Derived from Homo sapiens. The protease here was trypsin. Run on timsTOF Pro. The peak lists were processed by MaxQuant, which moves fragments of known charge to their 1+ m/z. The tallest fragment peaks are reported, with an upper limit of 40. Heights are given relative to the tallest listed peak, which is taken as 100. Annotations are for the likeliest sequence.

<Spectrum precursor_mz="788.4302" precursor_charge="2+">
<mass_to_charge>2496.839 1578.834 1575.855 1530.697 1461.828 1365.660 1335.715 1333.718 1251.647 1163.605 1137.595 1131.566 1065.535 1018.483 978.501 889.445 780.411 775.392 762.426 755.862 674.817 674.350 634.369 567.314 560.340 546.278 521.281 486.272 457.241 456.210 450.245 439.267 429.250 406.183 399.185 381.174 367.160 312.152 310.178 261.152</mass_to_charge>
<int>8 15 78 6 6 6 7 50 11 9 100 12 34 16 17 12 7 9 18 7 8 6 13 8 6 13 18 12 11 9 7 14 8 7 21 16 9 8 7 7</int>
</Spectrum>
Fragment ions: 310.178 y2 +YK, 457.241 y3 +F, 1137.595 y9, 1333.718 y11 +PV, 1461.828 y12 +K, 439.267 b4, 1575.855 precursor, 567.314 int(PDQII)
Possible sequences:
1) NKPVPDQIINFYK | good, 90%
PTMs: none; Share of listed intensity explained: 43%; Cleavages seen: 5 of 12; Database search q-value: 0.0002; Protein's organism: Homo sapiens; Measured neutral mass: 1574.846 Da; Order not fixed by the main ion series: P3-V4, P5-N10, Y12-K13